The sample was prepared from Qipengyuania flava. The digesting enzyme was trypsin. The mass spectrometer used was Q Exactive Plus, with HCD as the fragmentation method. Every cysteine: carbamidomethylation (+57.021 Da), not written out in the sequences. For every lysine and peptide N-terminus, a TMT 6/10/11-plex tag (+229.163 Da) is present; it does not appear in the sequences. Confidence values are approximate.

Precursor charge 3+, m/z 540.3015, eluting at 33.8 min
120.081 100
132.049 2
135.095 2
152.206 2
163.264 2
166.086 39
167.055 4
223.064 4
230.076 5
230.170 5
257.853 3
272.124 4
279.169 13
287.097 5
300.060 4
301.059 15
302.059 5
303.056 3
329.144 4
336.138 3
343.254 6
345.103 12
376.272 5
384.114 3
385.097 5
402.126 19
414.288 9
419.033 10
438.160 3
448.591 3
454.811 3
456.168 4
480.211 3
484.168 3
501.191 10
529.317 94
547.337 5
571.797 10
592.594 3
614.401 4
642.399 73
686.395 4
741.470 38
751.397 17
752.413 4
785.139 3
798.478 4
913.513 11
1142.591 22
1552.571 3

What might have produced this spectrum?
1) IADIVGDNDVVLF | near certain, 99%

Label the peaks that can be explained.
immonium F	120.08
b3	529.32
b4	642.40
y1	166.09
b5	741.47
b9	1142.59
internal GDND	402.13
y2	279.17
internal DND	345.10
b7	913.51
b2	414.29
b1	343.25
internal DN	230.08
tag ion	230.17
internal GDN	287.10
internal VGD	272.12
internal NDV	329.14
b6	798.48
a4	614.40

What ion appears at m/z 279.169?
Identity of m/z 279.169: y2 - the last 2 residues (LF), charge 1+.